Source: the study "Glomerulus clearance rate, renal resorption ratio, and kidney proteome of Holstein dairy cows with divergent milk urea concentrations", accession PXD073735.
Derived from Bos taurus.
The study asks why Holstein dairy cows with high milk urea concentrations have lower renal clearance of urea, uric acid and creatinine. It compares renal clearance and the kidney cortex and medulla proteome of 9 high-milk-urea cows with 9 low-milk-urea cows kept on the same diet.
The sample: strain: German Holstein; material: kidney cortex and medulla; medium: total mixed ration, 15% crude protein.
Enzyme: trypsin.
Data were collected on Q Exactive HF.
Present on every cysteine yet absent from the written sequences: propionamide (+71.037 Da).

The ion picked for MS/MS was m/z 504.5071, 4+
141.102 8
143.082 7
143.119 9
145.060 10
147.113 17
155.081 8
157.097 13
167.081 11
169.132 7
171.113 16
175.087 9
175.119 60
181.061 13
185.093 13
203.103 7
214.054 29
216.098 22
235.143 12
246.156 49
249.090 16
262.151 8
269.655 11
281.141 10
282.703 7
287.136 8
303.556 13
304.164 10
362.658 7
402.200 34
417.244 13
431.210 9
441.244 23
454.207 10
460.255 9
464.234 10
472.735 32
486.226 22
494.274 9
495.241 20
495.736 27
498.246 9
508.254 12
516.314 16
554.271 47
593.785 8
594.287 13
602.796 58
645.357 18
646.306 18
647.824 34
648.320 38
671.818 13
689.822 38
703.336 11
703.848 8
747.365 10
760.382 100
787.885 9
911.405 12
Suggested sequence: VAAAAGPVSSPPGSPGHDRER (prob. 0.90)
Chemical formula: C84H135N29O29
Precursor error: +0.6 ppm
Intensity explained: 34%
Bonds covered: 9 of 20
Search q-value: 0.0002
Measured neutral mass: 2013.999 Da
Order taken from the database: V1-A2, A3-G6, P7-V8, P12-D18
Explained peaks: 175.119 [y_1]; 304.164 [y_2]; 460.255 [y_3]; 554.271 [y_10++]; 602.796 [y_11++]; 402.200 [y_11+++]; 646.306 [y_12++]; 431.210 [y_12+++]; 689.822 [y_13++]; 787.885 [y_15++]; 171.113 [b_2]; 441.244 [b_6]; 287.136 [y_2-NH3]; 593.785 [y_11-H2O++]; 594.287 [y_11-NH3++]; 143.119 [a_2]